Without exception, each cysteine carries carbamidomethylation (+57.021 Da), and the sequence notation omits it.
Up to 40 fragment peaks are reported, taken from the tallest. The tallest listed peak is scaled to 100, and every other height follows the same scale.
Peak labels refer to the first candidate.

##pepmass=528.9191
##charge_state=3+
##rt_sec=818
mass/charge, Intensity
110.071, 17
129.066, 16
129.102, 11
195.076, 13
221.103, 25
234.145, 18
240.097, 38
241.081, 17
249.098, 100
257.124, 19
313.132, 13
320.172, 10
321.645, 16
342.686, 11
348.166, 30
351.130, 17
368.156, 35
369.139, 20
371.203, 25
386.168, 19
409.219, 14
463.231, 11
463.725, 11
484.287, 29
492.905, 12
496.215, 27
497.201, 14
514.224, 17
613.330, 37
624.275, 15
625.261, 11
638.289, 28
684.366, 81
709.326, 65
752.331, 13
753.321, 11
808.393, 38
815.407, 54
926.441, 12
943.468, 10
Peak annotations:
684.366 y6
815.407 y7
240.097 b2-H2O
613.330 y5
368.156 b3-H2O
484.287 y4
496.215 b4-H2O
371.203 y3
369.139 b3-NH3
257.124 internal QQ
386.168 b3
234.145 y2
514.224 b4
241.081 b2-NH3
110.071 immonium H
624.275 b5-H2O
497.201 b4-NH3
752.331 b6-H2O
926.441 y8-NH3
625.261 b5-NH3
129.102 y1-H2O
753.321 b6-NH3
463.725 y8-NH3^2+
463.231 y8-H2O^2+
342.686 y6^2+
943.468 y8
Call: QEQQQQMAELHSK (confidence 0.99)
Modifications: none | Chemical formula: C64H105N21O24S | Calculated mass: 1583.7362 Da | Error: -0.5 ppm | Share of listed intensity explained: 59% | Bond coverage: 9 of 12 | Source protein: Ribosome-binding protein 1 (RRBP1, Q9P2E9) | Location: 909-921

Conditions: The sample material stems from Homo sapiens. Conditions of this sample: run type: fraction series; strain: Hep3B; material: cells; health: hepatocellular carcinoma; method: Q Exactive, data-dependent LC-MS/MS; fraction: fraction 17. Ions fragmented via HCD.